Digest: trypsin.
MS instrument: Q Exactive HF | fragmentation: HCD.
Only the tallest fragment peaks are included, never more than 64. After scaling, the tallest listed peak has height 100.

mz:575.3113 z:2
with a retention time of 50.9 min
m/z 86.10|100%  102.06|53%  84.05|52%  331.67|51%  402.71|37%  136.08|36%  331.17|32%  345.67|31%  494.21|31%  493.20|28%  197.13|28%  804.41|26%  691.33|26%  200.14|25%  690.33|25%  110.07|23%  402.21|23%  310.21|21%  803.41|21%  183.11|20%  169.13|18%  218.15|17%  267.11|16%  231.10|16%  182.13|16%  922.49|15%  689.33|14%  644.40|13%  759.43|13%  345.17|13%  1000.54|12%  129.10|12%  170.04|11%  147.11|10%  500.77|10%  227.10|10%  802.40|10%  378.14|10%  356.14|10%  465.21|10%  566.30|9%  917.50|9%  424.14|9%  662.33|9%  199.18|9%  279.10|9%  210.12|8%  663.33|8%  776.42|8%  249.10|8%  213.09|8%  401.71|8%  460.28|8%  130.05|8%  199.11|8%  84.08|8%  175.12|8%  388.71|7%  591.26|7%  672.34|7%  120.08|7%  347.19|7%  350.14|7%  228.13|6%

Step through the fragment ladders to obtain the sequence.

The precursor, m/z 575.3113 with charge state 2+, has neutral mass 1148.608 Da.

y ions: C-terminus first, starting mass water plus a proton (19.018):
y1 147.11: +128.09 = K
y2 218.15: +71.04 = A
y3 347.19: +129.04 = E
y4 460.28: +113.09 = L/I
y6 644.40: +184.12 = maybe A + L/I; order not shown
y7 759.43: +115.03 = D
y8 922.49: +163.06 = Y
Final y -> MH+: 227.13 = maybe A + R, or L/I + N, or Q + V; order not shown

So far the sequence reads [227.13]YD[184.12]LEAK, with masses in place of the unread parts. Leu and Ile weigh the same, so both are written L.

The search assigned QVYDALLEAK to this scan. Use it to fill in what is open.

227.13 = QV (calculated 227.127)
184.12 = AL (calculated 184.121)
The peptide's calculated mass is 1148.608 Da.

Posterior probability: 0.99
Ions assigned: 86.10: Imm-L/I, 102.06: Imm-E, 84.05: Imm-E-H2O, 136.08: Imm-Y, 200.14: a2, 218.15: y2, 922.49: y8, 644.40: y6, 759.43: y7, 129.10: y1-H2O, 147.11: y1, 566.30: prec-H2O²⁺, 210.12: b2-H2O, 460.28: y4, 84.08: Imm-K-NH3, 672.34: b6-H2O, 347.19: y3, 350.14: internal YDA, 228.13: b2